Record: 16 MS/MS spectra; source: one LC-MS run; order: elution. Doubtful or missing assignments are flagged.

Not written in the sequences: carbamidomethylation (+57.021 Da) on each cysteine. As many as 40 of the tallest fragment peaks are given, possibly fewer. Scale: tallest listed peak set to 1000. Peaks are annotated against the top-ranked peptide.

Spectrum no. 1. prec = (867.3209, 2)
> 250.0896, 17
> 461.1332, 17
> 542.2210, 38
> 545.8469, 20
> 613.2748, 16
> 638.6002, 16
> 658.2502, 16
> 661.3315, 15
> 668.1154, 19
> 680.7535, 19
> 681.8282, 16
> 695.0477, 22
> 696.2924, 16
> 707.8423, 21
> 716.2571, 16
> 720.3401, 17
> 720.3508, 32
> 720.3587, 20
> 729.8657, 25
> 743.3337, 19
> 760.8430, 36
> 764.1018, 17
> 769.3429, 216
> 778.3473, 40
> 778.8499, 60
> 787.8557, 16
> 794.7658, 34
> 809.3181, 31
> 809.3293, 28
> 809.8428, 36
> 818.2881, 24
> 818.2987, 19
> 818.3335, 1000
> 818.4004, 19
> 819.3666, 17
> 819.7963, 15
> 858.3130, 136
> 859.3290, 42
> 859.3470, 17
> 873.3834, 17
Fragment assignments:
y4	542.2210
y11-98^2	613.2748
b12-98^2	680.7535
p-98^2	818.3335
p-18^2	858.3130
Best match: S(ph)RSGS(ph)QGRTDS(ph)VEK (less likely, 20%); alternatively S(ph)RS(ph)GSQGRTDS(ph)VEK (less likely, 15%); alternatively SRS(ph)GS(ph)QGRTDS(ph)VEK (less likely, 10%); alternatively S(ph)RSGSQGRT(ph)DS(ph)VEK (less likely, 5%)

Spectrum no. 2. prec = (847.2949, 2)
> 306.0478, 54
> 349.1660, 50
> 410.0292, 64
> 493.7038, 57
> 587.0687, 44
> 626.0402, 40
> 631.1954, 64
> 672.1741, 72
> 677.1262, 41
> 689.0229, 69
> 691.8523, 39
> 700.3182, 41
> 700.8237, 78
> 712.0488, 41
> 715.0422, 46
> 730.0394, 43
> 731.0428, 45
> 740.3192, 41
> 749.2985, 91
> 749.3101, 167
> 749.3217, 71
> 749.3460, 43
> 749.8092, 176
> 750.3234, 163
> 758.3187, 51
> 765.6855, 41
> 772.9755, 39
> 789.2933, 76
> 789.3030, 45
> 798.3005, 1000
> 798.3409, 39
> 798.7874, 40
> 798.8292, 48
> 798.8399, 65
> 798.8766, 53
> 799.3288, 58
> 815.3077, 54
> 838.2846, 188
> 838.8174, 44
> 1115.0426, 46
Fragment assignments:
y3	349.1660
y5	631.1954
y7-98	749.2985
b6-98	749.3460
p-98^2	798.3005
p-18^2	838.2846
Best match: RKS(ph)LS(ph)DSES(ph)DDSK (less likely, 20%); alternatively RKS(ph)LS(ph)DSESDDS(ph)K (less likely, 15%); alternatively RKS(ph)LS(ph)DS(ph)ESDDSK (less likely, 5%)

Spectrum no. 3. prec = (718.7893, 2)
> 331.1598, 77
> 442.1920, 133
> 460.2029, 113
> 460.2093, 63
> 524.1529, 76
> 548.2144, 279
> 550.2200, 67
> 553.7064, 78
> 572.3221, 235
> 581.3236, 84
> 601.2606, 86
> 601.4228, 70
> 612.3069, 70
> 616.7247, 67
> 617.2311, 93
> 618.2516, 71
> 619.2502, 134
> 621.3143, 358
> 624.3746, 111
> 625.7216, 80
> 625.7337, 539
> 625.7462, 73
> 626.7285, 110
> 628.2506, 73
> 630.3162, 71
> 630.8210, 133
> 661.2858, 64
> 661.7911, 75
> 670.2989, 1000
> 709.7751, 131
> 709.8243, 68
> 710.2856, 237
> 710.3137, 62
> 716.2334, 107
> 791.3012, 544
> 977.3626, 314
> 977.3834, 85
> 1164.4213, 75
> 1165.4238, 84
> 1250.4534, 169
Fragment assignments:
b4	331.1598
b5-18	442.1920
b5	460.2029
y4	548.2144
y10^2	553.7064
y12-18^2	616.7247
y12-17^2	617.2311
y5	619.2502
y12^2	625.7337
b7-18	628.2506
p-18^2	709.7751
y7	791.3012
y9	977.3626
y12	1250.4534
Best match: SVSGEGEGDATY(ph)GK (more likely than not, 70%)

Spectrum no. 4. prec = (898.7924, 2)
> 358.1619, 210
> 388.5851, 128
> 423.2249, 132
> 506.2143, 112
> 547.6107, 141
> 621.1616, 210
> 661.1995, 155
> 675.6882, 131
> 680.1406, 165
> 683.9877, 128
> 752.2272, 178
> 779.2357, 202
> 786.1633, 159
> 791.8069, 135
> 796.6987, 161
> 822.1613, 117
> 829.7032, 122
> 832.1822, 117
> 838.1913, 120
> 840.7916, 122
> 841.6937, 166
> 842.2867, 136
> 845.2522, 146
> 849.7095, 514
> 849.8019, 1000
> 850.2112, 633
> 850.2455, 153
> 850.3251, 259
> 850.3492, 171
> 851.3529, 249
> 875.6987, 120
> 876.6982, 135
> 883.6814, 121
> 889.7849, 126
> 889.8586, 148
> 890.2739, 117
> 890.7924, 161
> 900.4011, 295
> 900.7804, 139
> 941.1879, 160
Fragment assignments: nothing assigned
Best match: unassigned

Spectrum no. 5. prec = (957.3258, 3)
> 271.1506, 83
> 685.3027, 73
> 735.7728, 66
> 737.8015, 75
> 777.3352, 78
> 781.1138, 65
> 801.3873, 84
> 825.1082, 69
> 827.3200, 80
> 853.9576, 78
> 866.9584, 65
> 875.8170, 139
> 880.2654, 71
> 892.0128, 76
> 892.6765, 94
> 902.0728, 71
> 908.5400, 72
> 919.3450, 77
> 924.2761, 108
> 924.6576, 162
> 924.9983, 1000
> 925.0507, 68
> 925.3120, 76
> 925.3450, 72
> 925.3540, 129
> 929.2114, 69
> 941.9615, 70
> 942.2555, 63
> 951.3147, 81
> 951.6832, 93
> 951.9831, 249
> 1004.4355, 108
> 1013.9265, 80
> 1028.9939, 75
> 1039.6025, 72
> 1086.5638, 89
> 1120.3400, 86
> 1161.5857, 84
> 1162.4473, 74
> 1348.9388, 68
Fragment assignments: nothing assigned
Best match: unknown

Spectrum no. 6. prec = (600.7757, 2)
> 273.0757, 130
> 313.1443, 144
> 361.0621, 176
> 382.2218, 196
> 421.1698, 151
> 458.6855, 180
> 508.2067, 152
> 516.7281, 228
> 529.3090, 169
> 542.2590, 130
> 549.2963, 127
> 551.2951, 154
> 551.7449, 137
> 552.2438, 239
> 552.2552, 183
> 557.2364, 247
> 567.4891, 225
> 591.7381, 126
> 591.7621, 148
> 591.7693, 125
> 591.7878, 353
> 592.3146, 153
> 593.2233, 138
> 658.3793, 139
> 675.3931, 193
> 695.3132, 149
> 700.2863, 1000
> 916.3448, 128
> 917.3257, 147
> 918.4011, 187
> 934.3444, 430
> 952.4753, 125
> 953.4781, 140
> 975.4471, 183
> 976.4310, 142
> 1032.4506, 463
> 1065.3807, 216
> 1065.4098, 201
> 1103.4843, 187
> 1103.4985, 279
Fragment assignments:
y9-17^2	508.2067
y9^2	516.7281
y5-18	529.3090
y10^2	552.2438
p-18^2	591.7693
y7	918.4011
y8	975.4471
y9	1032.4506
y10	1103.4843
Best match: PAGGY(ph)QTITGR (about even, 40%); alternatively PAGGYQT(ph)ITGR (less likely, 15%); alternatively PAGGYQTIT(ph)GR (less likely, 5%)

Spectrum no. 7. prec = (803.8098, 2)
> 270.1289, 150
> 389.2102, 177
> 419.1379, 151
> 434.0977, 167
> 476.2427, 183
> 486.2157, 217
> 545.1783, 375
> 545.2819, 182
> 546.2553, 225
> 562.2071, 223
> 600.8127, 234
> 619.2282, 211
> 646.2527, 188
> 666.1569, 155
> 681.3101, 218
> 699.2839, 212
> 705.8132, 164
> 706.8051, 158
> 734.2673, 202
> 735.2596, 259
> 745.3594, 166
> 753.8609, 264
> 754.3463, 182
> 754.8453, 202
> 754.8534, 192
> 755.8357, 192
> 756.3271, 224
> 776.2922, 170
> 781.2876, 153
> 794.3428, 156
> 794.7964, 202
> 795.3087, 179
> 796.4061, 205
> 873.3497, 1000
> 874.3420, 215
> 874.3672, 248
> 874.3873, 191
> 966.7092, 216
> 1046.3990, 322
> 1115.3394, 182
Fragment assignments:
y4	389.2102
y5	476.2427
b6-17	545.1783
b6	562.2071
b7	619.2282
y7	776.2922
p-18^2	794.7964
y8	873.3497
Best match: GGAMNMGDPY(ph)GSGGQK (more likely than not, 70%)

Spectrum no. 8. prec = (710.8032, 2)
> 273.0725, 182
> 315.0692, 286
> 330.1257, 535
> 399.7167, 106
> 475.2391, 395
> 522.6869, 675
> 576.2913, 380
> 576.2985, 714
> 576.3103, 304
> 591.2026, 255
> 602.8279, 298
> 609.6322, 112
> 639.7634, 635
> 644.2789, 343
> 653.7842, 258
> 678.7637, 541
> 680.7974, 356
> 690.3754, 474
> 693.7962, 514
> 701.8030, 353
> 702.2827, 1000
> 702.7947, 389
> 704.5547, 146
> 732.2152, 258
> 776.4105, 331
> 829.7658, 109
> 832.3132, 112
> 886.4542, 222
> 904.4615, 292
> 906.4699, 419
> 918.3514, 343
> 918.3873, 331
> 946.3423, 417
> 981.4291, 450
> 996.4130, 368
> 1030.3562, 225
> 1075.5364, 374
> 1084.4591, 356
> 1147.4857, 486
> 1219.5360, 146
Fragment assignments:
y3	475.2391
y4	576.2913
y10-18^2	644.2789
p-18^2	701.8030
p-17^2	702.2827
b6	732.2152
y6	776.4105
y7-18	886.4542
y7	904.4615
a8	918.3514
b8	946.3423
y8	1147.4857
Best match: DSAY(ph)QSITHYR (highly likely, 95%)
Precursor error: +6.9 ppm
Order not fixed by the main ion series: D1-A3, H9-R11

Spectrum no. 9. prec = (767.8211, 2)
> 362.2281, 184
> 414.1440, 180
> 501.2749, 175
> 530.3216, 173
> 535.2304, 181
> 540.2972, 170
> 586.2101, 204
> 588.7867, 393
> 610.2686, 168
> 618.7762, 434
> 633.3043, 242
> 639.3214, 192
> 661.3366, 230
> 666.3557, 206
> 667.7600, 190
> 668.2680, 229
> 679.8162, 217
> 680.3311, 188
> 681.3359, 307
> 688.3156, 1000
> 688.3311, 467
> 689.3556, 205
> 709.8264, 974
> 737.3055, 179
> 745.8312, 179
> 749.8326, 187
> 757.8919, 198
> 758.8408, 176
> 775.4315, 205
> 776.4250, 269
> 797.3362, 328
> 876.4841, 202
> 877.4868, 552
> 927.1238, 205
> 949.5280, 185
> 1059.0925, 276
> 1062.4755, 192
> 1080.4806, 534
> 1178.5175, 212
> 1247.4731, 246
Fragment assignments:
y12-98^2	618.7762
y12^2	667.7600
y12^2+i	668.2680
y7	797.3362
y10-18	1062.4755
y10	1080.4806
y11	1247.4731
Best match: SISS(ph)PSVSSETMDK (more likely than not, 80%)

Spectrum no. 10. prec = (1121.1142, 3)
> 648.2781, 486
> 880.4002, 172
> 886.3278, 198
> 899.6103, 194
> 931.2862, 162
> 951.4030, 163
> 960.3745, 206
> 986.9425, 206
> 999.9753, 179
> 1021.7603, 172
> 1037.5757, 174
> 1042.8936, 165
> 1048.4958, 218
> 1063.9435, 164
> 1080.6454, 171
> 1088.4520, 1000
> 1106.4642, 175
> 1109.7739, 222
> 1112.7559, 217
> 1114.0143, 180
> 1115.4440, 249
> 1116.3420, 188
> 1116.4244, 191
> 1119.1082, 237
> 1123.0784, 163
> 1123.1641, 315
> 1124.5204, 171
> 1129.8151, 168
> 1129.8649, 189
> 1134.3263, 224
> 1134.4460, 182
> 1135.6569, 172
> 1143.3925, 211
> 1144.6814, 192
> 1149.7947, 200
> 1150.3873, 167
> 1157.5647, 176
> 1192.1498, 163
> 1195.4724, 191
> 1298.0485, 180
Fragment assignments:
b10-18	1134.4460
Best match: LCNRTS(ph)PGADGCDTMCCGRGYNTHQYTK via the M+1 peak (less likely, 20%); alternatively LCNRTSPGADGCDTMCCGRGYNTHQY(ph)TK via the M+1 peak (less likely, 10%); alternatively LCNRTSPGADGCDTMCCGRGY(ph)NTHQYTK via the M+1 peak (less likely, 10%)

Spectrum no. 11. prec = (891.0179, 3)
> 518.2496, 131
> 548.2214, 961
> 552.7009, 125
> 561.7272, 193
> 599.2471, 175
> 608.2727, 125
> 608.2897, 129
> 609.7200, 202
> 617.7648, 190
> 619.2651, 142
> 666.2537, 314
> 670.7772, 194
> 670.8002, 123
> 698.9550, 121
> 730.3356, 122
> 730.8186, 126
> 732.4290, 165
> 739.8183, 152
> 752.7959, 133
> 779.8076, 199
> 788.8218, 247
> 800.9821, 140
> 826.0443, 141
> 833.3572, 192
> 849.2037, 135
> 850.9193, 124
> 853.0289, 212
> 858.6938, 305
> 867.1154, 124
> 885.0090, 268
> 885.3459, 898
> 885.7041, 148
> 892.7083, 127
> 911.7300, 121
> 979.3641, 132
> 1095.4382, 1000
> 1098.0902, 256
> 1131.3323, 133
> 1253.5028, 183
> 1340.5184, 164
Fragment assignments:
y4	518.2496
y9^2	548.2214
b10^2	609.7200
b11^2	666.2537
y12^2	670.7772
y6	730.3356
b14-98^2	739.8183
b14-18^2	779.8076
y15^2	833.3572
p-18^3	885.0090
p-17^3	885.3459
y9	1095.4382
y11	1253.5028
y12	1340.5184
Best match: SRSLS(ph)NS(ph)NPDISGTPTS(ph)PDDEVR (less likely, 15%); alternatively SRS(ph)LSNS(ph)NPDISGTPTS(ph)PDDEVR (less likely, 10%); alternatively S(ph)RSLSNS(ph)NPDISGTPTS(ph)PDDEVR (less likely, 10%); alternatively S(ph)RSLS(ph)NSNPDISGTPTS(ph)PDDEVR (less likely, 10%)

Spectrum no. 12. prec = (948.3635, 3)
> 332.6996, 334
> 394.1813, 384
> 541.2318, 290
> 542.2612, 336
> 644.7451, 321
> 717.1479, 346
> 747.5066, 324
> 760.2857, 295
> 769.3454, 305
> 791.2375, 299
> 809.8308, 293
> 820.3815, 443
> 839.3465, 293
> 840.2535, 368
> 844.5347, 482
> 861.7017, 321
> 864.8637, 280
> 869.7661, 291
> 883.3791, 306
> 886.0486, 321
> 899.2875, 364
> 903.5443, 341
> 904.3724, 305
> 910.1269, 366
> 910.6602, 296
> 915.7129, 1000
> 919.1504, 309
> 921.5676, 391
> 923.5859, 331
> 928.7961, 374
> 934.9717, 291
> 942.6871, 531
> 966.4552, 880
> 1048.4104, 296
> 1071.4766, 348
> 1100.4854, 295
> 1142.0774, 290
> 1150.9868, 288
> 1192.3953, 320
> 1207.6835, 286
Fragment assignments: nothing assigned
Best match: no reliable match

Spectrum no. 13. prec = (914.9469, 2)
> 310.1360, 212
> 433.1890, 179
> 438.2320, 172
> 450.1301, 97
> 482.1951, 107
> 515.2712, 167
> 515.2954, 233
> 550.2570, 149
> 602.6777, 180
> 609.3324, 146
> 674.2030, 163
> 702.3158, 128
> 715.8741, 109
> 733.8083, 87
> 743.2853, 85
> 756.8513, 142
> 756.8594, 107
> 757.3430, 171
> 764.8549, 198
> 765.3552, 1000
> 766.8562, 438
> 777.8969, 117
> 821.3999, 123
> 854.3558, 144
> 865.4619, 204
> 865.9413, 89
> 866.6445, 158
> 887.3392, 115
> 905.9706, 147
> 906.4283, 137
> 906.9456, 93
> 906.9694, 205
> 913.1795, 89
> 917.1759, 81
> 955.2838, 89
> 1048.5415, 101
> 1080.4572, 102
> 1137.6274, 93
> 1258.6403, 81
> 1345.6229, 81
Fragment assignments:
y4	515.2954
b6	609.3324
y14-98^2	715.8741
y14^2	764.8549
y14^2+i	765.3552
y15^2	821.3999
p-98^2	865.4619
b10-98	906.4283
Best match: SVLPPDGNGS(ph)PVLPDKR via the M+1 peak (more likely than not, 65%); alternatively SVLPPDGN(deam)GS(ph)PVLPDKR (less likely, 10%)

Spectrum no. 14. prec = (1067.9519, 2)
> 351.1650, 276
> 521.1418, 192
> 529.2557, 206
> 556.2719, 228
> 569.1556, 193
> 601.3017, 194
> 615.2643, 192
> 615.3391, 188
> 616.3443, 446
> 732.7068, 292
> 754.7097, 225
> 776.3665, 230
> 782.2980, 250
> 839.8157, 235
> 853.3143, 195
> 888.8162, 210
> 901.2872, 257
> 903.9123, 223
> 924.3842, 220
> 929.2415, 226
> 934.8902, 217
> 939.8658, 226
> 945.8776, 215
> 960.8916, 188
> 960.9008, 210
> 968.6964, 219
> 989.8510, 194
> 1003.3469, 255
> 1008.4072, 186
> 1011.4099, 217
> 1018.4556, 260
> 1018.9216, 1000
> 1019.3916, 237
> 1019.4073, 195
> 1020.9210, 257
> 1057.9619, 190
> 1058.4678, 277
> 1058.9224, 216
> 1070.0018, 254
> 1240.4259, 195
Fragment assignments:
b6	529.2557
p-98^2	1018.4556
p-18^2	1058.4678
p-17^2	1058.9224
Best match: LGASEAAAFDSDES(ph)EAVGATR via the M+1 peak (less likely, 30%); alternatively LGASEAAAFDS(ph)DESEAVGATR via the M+1 peak (less likely, 10%); alternatively LGASEAAAFDSDESEAVGAT(ph)R via the M+1 peak (less likely, 10%)

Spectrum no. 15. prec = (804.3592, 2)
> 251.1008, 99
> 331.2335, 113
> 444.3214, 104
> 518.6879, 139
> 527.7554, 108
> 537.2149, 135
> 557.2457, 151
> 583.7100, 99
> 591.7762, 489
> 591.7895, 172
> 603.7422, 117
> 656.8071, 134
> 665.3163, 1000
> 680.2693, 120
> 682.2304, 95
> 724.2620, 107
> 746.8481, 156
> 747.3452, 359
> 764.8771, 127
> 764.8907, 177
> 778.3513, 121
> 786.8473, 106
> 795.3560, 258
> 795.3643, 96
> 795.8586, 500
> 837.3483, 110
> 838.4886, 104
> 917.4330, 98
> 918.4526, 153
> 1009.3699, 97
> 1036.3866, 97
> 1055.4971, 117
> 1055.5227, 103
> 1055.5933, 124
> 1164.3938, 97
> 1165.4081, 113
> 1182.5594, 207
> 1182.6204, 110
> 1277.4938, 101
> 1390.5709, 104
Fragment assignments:
a2	251.1008
y3	331.2335
y4	444.3214
y8^2	527.7554
y10^2	591.7762
y11-17^2	656.8071
y11^2	665.3163
y12^2	746.8481
p-18^2	795.3560
p-17^2	795.8586
y7	917.4330
b9	1164.3938
y10	1182.5594
b10	1277.4938
b11	1390.5709
Best match: DYFGAHTY(ph)ELLAK (highly likely, 90%); alternatively DYFGAHT(ph)YELLAK (less likely, 5%)
Precursor error: -1.9 ppm
Order not fixed by the main ion series: G4-A5, T7-E9, A12-K13

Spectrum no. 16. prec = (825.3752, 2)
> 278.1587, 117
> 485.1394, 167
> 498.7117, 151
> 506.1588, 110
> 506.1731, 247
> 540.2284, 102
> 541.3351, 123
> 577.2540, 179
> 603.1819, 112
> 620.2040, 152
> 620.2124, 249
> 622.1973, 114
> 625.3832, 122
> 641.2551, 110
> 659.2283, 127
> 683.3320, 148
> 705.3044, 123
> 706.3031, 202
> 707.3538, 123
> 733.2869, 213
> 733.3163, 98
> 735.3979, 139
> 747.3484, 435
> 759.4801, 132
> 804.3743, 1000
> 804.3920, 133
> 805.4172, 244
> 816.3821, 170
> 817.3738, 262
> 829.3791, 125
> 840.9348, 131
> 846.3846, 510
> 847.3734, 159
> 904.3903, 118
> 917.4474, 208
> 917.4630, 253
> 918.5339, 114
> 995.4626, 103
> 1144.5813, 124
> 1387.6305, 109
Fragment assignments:
b3	506.1731
y5	577.2540
b4-17	603.1819
b4	620.2124
a5	705.3044
b5	733.2869
y7	747.3484
y8	804.3743
p-18^2	816.3821
b6	846.3846
y9	917.4630
y11	1144.5813
y12	1387.6305
Best match: YVY(ph)NIIGGLDEEGK (highly likely, 95%)
Precursor error: -1.6 ppm
Order not fixed by the main ion series: Y1-V2, G8-L9, D10-K14

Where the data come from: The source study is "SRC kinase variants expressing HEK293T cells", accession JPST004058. Sample organism: Homo sapiens. The sample: strain: HEK293T; material: cell lysate; extract: TiO2 phosphopeptide enrichment. The peptides result from digestion with trypsin.